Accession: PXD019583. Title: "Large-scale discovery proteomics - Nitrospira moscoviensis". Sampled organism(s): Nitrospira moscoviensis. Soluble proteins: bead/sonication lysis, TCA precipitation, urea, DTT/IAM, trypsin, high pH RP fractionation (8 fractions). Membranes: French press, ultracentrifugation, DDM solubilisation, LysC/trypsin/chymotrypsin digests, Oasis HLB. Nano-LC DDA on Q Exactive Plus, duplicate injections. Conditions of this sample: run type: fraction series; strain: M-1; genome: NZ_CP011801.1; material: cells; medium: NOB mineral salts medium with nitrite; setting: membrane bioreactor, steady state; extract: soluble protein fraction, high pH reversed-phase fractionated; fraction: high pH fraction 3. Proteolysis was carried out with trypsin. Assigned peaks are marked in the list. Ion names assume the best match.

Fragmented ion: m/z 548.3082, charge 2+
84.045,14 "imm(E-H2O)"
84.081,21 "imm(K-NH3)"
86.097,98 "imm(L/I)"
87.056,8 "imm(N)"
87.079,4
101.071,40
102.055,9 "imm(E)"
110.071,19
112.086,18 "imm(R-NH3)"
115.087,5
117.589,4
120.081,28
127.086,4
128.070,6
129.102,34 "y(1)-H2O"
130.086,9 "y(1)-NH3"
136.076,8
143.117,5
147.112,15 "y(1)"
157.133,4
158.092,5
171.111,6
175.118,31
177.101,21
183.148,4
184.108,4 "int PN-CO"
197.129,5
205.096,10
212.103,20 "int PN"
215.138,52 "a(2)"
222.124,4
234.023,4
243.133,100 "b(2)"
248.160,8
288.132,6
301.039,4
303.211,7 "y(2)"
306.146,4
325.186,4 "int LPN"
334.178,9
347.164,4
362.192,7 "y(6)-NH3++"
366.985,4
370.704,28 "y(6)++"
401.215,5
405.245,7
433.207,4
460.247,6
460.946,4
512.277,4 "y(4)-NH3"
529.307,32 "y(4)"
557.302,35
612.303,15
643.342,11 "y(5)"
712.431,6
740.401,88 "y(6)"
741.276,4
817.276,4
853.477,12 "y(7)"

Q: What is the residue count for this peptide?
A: The peptide has 9 residues.

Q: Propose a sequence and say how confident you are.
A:
1) LELPNPERK (confidence 0.99)

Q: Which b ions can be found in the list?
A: b2.